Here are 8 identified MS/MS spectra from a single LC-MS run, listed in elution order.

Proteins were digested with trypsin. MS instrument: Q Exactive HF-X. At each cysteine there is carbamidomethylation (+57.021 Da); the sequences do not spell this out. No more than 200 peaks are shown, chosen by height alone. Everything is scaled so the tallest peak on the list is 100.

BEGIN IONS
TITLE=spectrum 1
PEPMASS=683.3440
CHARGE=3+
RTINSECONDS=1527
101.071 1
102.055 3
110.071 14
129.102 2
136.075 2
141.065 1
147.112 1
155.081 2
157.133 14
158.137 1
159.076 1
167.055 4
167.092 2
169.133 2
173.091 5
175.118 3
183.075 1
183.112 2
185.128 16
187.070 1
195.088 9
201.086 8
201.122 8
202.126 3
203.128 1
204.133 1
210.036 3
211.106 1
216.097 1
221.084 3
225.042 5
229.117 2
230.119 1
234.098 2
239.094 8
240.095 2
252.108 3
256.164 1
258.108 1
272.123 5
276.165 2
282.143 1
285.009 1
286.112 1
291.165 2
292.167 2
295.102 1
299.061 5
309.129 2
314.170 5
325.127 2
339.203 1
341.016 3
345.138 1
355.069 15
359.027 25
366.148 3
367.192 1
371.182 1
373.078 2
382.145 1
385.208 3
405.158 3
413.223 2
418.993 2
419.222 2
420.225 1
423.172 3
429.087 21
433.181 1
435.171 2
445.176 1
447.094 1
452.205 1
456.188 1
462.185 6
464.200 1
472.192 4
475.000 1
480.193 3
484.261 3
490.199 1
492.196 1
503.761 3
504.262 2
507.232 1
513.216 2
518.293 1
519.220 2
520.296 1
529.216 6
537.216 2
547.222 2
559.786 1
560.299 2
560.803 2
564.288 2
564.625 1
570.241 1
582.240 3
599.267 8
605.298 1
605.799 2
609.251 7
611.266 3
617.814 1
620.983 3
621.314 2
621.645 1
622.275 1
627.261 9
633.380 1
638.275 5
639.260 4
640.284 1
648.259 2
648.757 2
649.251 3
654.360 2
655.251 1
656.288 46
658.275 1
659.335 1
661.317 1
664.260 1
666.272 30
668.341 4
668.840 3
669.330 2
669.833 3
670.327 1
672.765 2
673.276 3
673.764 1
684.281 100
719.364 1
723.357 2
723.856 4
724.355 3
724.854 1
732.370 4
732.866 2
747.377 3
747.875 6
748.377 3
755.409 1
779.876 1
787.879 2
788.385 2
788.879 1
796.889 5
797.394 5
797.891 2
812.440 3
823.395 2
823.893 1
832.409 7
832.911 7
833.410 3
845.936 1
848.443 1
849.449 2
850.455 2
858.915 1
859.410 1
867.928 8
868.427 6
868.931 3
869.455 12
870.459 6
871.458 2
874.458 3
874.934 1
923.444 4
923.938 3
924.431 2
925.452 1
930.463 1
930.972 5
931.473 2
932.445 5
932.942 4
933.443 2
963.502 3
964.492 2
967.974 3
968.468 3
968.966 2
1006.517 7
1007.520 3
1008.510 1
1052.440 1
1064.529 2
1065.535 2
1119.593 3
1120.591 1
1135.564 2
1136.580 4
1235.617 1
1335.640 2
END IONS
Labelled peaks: 175.118: y1 +R | 276.165: y2 +T | 413.223: y3 +H | 484.261: y4 +A | 654.360: y6 +GI | 755.409: y7 +T | 812.440: y8 +G | 869.455: y9 +G | 1006.517: y10 +H | 503.761: y10++ | 1119.593: y11 +L | 560.299: y11++ | 617.814: y12++ +D | 668.341: y13++ +T | 732.370: y14++ +Q | 796.889: y15++ +E | 832.409: y16++ +A | 867.928: y17++ +A | 932.445: y18++ +E | 967.974: y19++ +A | 185.128: b2 +LA | 314.170: b3 +E | 385.208: b4 +A | 659.335: y13-H2O++ | 723.357: y14-H2O++ | 723.856: y14-NH3++ | 787.879: y15-H2O++ | 823.395: y16-H2O++ | 858.915: y17-H2O++ | 923.444: y18-H2O++ | 367.192: b4-H2O | 157.133: a2 | 216.097: internal GGT | 252.108: internal HGG | 272.123: internal AEA | 345.138: internal QTD | 101.071: immonium Q | 102.055: immonium E | 110.071: immonium H | 158.137: a2 13C | 504.262: y10++ 13C | 560.803: y11++ 13C | 668.840: y13++ 13C | 724.355: y14-NH3++ 13C | 724.854: y14-NH3++ 13C2 | 732.866: y14++ 13C | 788.385: y15-H2O++ 13C | 797.394: y15++ 13C | 797.891: y15++ 13C2 | 823.893: y16-H2O++ 13C | 832.911: y16++ 13C | 833.410: y16++ 13C2 | 859.410: y17-H2O++ 13C | 868.427: y17++ 13C | 868.931: y17++ 13C2 | 870.459: y9 13C | 871.458: y9 13C2 | 923.938: y18-H2O++ 13C | 932.942: y18++ 13C | 933.443: y18++ 13C2 | 968.468: y19++ 13C | 968.966: y19++ 13C2 | 1007.520: y10 13C | 1120.591: y11 13C
Interpretation: LAEAAEQTDLHGGTGIAHTR - 99%

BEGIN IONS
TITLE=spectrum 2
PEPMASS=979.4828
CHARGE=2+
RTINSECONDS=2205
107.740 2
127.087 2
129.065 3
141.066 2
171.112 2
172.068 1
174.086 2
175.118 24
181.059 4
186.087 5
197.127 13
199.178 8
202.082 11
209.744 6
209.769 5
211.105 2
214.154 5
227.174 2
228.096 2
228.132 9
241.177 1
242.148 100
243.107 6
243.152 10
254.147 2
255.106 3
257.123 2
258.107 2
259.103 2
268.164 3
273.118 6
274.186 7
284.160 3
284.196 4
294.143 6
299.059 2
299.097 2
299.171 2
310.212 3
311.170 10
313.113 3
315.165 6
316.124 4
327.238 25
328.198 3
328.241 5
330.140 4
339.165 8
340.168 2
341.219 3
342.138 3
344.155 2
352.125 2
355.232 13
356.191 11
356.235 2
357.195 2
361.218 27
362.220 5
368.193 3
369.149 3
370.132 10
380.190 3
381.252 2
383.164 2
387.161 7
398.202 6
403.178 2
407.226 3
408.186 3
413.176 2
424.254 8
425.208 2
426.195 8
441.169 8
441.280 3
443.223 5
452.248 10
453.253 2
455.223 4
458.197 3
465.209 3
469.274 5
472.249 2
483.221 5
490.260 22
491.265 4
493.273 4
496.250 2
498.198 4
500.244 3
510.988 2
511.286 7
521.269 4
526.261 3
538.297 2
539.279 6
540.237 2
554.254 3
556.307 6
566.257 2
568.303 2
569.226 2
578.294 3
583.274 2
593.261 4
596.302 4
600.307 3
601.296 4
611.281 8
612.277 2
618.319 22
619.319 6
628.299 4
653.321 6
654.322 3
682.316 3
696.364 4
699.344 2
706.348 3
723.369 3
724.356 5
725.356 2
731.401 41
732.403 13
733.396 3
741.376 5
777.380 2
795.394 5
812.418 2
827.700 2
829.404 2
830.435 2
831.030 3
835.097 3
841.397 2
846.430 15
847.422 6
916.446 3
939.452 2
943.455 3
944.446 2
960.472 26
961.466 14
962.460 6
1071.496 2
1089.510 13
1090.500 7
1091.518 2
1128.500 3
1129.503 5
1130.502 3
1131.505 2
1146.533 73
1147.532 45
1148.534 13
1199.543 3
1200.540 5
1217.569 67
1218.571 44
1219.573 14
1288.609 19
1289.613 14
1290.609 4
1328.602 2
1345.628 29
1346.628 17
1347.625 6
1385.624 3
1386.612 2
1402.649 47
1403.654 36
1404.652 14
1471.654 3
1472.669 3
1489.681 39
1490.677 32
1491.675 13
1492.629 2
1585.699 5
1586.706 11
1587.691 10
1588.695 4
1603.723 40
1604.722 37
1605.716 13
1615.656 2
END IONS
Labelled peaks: 175.118: y1 +R | 274.186: y2 +V | 361.218: y3 +S | 490.260: y4 +E | 618.319: y5 +Q | 731.401: y6 +L | 846.430: y7 +D | 960.472: y8 +N | 1089.510: y9 +E | 1146.533: y10 +G | 1217.569: y11 +A | 1288.609: y12 +A | 1345.628: y13 +G | 1402.649: y14 +G | 1489.681: y15 +S | 1603.723: y16 +N | 129.065: b2 +AG | 242.148: b3 +L | 355.232: b4 +I | 469.274: b5 +N | 556.307: b6 +S | 812.418: b10 | 472.249: y4-H2O | 600.307: y5-H2O | 601.296: y5-NH3 | 829.404: y7-NH3 | 1071.496: y9-H2O | 1129.503: y10-NH3 | 1200.540: y11-NH3 | 1328.602: y13-NH3 | 1385.624: y14-NH3 | 1585.699: y16-H2O | 1586.706: y16-NH3 | 452.248: b5-NH3 | 538.297: b6-H2O | 539.279: b6-NH3 | 596.302: b7-NH3 | 653.321: b8-NH3 | 723.369: b9-H2O | 724.356: b9-NH3 | 795.394: b10-NH3 | 214.154: a3 | 327.238: a4 | 441.280: a5 | 171.112: internal GL | 174.086: internal NS-CO | 186.087: internal GGA | 199.178: internal LI-CO | 202.082: internal NS | 227.174: internal LI | 228.132: internal IN | 257.123: internal GGAA | 258.107: internal QE | 259.103: internal NSG | 273.118: internal SGGA | 284.196: internal GLI | 315.165: internal INS | 316.124: internal NSGG | 341.219: internal LIN | 243.152: b3 13C | 328.241: a4 13C | 356.235: b4 13C | 362.220: y3 13C | 453.253: b5-NH3 13C | 491.265: y4 13C | 619.319: y5 13C | 654.322: b8-NH3 13C | 725.356: b9-NH3 13C | 732.403: y6 13C | 1130.502: y10-NH3 13C | 1131.505: y10-NH3 13C2 | 1147.532: y10 13C | 1148.534: y10 13C2 | 1218.571: y11 13C | 1219.573: y11 13C2 | 1289.613: y12 13C | 1290.609: y12 13C2 | 1346.628: y13 13C | 1347.625: y13 13C2 | 1403.654: y14 13C | 1404.652: y14 13C2 | 1490.677: y15 13C | 1491.675: y15 13C2 | 1604.722: y16 13C | 1605.716: y16 13C2
Interpretation: AGLINSGGAAGENDLQESVR - 99%

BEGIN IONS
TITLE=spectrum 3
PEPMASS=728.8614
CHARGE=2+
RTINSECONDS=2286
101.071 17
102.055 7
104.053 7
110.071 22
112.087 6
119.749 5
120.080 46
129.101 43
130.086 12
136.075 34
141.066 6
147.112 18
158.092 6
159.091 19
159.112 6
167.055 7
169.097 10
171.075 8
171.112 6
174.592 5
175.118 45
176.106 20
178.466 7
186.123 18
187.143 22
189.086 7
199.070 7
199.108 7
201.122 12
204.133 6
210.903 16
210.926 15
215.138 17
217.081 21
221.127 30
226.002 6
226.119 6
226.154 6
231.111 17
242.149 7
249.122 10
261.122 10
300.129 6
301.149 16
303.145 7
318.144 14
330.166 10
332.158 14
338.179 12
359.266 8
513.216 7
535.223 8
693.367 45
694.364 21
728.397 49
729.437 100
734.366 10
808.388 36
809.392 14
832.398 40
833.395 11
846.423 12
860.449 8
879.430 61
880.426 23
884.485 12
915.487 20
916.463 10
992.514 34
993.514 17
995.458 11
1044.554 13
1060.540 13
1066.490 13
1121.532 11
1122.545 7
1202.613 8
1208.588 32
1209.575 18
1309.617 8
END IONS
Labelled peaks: 175.118: y1 +R | 338.179: y2 +Y | 693.367: y6 | 808.388: y7 +D | 879.430: y8 +A | 992.514: y9 +L | 1121.532: y10 +E | 1208.588: y11 +S | 1309.617: y12 +T | 249.122: b2 +FT | 158.092: y1-NH3 | 231.111: b2-H2O | 318.144: b3-H2O | 221.127: a2 | 330.166: internal SEL | 102.055: immonium E | 112.087: immonium R-NH3 | 120.080: immonium F | 136.075: immonium Y | 694.364: y6 13C | 809.392: y7 13C | 880.426: y8 13C | 993.514: y9 13C | 1122.545: y10 13C
Interpretation: FTSELADGNAIYR - 90%

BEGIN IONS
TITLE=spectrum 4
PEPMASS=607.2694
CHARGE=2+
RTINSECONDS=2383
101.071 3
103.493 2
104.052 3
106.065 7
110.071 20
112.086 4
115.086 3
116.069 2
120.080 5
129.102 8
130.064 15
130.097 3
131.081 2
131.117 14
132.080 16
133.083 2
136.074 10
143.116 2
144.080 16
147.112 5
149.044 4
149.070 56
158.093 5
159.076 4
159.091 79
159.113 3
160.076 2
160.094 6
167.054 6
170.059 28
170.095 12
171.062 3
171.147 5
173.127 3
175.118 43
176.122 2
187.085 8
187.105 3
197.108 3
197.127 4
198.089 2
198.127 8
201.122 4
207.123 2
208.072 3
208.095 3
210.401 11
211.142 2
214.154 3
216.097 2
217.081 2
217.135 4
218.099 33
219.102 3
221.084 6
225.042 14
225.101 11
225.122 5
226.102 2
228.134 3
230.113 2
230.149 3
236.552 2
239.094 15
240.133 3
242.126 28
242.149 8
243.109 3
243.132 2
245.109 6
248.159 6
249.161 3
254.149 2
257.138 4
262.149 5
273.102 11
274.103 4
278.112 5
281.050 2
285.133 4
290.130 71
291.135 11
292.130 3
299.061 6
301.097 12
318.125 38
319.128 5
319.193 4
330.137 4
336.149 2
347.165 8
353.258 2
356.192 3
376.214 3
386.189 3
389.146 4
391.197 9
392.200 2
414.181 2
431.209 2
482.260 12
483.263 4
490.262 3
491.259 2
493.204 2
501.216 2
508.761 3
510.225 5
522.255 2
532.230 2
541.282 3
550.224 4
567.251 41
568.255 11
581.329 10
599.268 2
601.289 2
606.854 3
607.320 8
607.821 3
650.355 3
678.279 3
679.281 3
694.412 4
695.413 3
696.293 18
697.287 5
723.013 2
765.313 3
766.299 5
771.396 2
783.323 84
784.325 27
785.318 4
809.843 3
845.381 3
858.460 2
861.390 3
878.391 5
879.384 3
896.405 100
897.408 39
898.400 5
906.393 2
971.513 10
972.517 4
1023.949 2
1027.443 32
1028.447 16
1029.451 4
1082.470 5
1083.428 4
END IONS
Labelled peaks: 175.118: y1 +R | 347.165: y3 +GD | 510.225: y4 +Y | 567.251: y5 +G | 696.293: y6 +E | 783.323: y7 +S | 896.405: y8 +I | 1027.443: y9 +M | 318.125: b2 +WM | 431.209: b3 +I | 158.093: y1-NH3 | 330.137: y3-NH3 | 493.204: y4-NH3 | 550.224: y5-NH3 | 678.279: y6-H2O | 765.313: y7-H2O | 766.299: y7-NH3 | 878.391: y8-H2O | 290.130: a2 | 173.127: internal IS-CO | 201.122: internal IS | 217.081: internal SE | 274.103: internal SEG | 278.112: internal GYG | 104.052: immonium M | 112.086: immonium R-NH3 | 136.074: immonium Y | 159.091: immonium W | 160.094: immonium W 13C | 176.122: y1 13C | 291.135: a2 13C | 319.128: b2 13C | 568.255: y5 13C | 784.325: y7 13C | 897.408: y8 13C | 1028.447: y9 13C | 1029.451: y9 13C2
Interpretation: WMISEGYGDR - 99%

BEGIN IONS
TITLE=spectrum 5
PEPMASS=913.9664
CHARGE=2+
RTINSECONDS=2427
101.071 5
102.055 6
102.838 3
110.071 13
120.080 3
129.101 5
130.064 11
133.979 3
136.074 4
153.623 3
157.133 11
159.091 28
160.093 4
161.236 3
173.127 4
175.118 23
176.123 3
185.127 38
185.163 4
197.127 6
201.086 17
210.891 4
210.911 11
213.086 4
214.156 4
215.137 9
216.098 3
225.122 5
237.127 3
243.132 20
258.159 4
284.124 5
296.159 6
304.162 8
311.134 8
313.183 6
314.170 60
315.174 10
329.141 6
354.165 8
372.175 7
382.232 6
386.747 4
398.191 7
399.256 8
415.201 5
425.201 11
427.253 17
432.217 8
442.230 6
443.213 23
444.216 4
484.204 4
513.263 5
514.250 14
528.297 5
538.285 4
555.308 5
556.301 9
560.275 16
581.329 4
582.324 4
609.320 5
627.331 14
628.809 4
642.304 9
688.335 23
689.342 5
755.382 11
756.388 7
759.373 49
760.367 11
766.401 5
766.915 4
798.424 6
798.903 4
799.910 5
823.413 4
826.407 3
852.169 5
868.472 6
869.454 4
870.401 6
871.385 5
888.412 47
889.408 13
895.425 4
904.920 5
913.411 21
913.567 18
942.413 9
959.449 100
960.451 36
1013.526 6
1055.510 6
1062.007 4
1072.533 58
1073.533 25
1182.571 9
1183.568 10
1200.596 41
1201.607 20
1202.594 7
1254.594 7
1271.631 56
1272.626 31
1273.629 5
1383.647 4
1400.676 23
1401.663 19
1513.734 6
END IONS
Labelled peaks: 175.118: y1 +R | 304.162: y2 +E | 432.217: y3 +Q | 560.275: y4 +Q | 688.335: y5 +Q | 759.373: y6 +A | 888.412: y7 +E | 959.449: y8 +A | 1072.533: y9 +L | 1200.596: y10 +Q | 1271.631: y11 +A | 1400.676: y12 +E | 185.127: b2 +IA | 314.170: b3 +E | 427.253: b4 +L | 627.331: b6 +EA | 868.472: b8 +QL | 870.401: y7-H2O | 871.385: y7-NH3 | 1055.510: y9-NH3 | 1182.571: y10-H2O | 1183.568: y10-NH3 | 1254.594: y11-NH3 | 1383.647: y12-NH3 | 296.159: b3-H2O | 538.285: b5-H2O | 609.320: b6-H2O | 157.133: a2 | 399.256: a4 | 201.086: internal AE | 215.137: internal EL-CO | 225.122: internal EL-H2O | 243.132: internal EL | 311.134: internal EAQ-H2O | 313.183: internal AQL | 329.141: internal EAQ | 354.165: internal ELE-H2O | 372.175: internal ELE | 442.230: internal LEAQ | 443.213: internal AELE | 101.071: immonium Q | 102.055: immonium E | 176.123: y1 13C | 315.174: b3 13C | 444.216: internal AELE 13C | 689.342: y5 13C | 889.408: y7 13C | 960.451: y8 13C | 1073.533: y9 13C | 1201.607: y10 13C | 1272.626: y11 13C | 1273.629: y11 13C2
Interpretation: IAELEAQLAEAQQQER - 99%

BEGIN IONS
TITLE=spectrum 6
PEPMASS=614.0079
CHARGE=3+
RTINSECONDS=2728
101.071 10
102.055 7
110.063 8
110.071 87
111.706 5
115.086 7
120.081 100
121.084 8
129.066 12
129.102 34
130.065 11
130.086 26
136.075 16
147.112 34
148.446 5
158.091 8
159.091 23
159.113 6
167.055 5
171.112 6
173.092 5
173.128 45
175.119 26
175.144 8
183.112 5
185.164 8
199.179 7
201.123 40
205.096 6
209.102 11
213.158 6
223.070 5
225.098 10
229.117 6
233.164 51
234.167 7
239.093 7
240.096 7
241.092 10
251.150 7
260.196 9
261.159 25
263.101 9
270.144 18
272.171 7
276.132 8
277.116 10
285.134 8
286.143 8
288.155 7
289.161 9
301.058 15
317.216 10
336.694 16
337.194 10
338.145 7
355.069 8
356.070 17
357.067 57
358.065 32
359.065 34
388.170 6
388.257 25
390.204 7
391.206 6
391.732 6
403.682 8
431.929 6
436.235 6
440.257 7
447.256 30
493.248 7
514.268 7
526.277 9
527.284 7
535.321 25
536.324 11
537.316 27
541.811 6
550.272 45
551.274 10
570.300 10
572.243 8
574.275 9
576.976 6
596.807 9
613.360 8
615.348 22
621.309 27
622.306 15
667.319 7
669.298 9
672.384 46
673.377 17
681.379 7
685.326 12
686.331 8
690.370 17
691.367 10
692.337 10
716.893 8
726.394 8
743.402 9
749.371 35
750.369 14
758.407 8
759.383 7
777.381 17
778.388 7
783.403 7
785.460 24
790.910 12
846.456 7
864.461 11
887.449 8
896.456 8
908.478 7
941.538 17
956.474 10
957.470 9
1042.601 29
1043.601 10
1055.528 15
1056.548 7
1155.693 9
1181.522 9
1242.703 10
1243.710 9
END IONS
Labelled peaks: 147.112: y1 +K | 260.196: y2 +L | 317.216: y3 +G | 159.113: y3++ | 388.257: y4 +A | 535.321: y5 +F | 672.384: y6 +H | 336.694: y6++ | 785.460: y7 +I | 941.538: y9 +GV | 1042.601: y10 +T | 1155.693: y11 +I | 1242.703: y12 +S | 261.159: b2 +IF | 390.204: b3 +E | 685.326: b6 +AHS | 956.474: b9 +ITG | 1055.528: b10 +V | 790.910: b15++ | 129.102: y1-H2O | 130.086: y1-NH3 | 681.379: y13-H2O++ | 716.893: y14-H2O++ | 667.319: b6-H2O | 233.164: a2 | 276.132: internal FAG | 338.145: internal EAH | 102.055: immonium E | 110.071: immonium H | 120.081: immonium F | 121.084: immonium F 13C | 234.167: a2 13C | 337.194: y6++ 13C | 536.324: y5 13C | 686.331: b6 13C | 957.470: b9 13C | 1043.601: y10 13C | 1243.710: y12 13C
Interpretation: IFEAHSITGVIHFAGLK - 99%

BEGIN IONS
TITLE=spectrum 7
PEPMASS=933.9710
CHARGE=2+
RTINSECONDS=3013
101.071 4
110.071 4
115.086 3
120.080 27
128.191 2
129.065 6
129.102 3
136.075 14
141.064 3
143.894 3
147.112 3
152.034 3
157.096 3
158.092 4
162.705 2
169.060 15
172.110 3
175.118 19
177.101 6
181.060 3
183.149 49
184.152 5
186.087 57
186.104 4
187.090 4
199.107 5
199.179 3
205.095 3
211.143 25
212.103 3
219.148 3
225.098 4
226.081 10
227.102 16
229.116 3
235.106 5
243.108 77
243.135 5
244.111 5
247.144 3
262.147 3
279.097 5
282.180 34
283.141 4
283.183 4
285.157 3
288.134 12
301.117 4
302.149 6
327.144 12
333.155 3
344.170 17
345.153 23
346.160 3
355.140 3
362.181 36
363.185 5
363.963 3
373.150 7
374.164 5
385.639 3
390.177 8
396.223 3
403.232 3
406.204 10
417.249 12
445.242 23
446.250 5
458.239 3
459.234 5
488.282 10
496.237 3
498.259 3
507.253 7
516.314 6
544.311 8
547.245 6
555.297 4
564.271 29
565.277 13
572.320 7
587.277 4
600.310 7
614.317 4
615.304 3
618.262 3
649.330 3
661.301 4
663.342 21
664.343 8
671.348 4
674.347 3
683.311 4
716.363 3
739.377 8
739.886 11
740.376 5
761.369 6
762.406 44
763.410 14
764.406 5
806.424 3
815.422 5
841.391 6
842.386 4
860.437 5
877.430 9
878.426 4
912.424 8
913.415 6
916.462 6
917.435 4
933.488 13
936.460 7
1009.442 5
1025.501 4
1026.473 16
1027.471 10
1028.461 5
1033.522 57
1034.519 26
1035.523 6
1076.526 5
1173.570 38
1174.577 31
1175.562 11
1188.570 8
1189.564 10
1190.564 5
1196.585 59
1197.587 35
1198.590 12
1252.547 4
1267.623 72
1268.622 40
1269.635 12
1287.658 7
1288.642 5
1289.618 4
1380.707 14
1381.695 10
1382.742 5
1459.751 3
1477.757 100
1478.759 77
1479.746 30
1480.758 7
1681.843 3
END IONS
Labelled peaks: 175.118: y1 +R | 262.147: y2 +S | 406.204: y4 +GS | 507.253: y5 +T | 564.271: y6 +G | 663.342: y7 +V | 762.406: y8 +V | 877.430: y9 +D | 1033.522: y11 +VG | 1196.585: y12 +Y | 1267.623: y13 +A | 1380.707: y14 +I | 1477.757: y15 +P | 739.377: y15++ | 1681.843: y17 +GF | 186.087: b2 +GQ | 243.108: b3 +G | 390.177: b4 +F | 600.310: b6 +PI | 671.348: b7 +A | 547.245: y6-NH3 | 917.435: y10-NH3 | 1459.751: y15-H2O | 169.060: b2-NH3 | 225.098: b3-H2O | 226.081: b3-NH3 | 373.150: b4-NH3 | 158.092: a2 | 362.181: a4 | 572.320: a6 | 129.102: internal VG-CO | 157.096: internal VG | 177.101: internal GF-CO | 183.149: internal PI-CO | 205.095: internal GF | 211.143: internal PI | 235.106: internal AY | 282.180: internal PIA | 302.149: internal GFP | 333.155: internal QGF | 445.242: internal PIAY | 544.311: internal PIAYV | 101.071: immonium Q | 120.080: immonium F | 136.075: immonium Y | 184.152: internal PI-CO 13C | 187.090: b2 13C | 244.111: b3 13C | 283.183: internal PIA 13C | 363.185: a4 13C | 446.250: internal PIAY 13C | 565.277: y6 13C | 664.343: y7 13C | 739.886: y15++ 13C | 763.410: y8 13C | 878.426: y9 13C | 1034.519: y11 13C | 1035.523: y11 13C2 | 1197.587: y12 13C | 1198.590: y12 13C2 | 1268.622: y13 13C | 1269.635: y13 13C2 | 1478.759: y15 13C
Interpretation: GQGFPIAYVGDVVGTGSSR - 99%

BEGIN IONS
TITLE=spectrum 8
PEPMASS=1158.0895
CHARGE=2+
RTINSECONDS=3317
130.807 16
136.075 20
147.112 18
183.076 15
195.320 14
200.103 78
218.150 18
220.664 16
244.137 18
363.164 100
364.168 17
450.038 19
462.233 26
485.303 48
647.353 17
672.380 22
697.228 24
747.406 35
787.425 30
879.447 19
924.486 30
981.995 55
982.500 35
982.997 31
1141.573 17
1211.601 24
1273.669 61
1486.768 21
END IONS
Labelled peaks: 147.112: y1 +K | 218.150: y2 +A | 787.425: y9 | 924.486: y10 +H | 1211.601: y13 +GMV | 200.103: b2 +AQ | 363.164: b3 +Y | 462.233: b4 +V | 183.076: b2-NH3 | 136.075: immonium Y | 364.168: b3 13C
Interpretation: AQYVLAEEVTGMVHGAEGLAAAK - 90%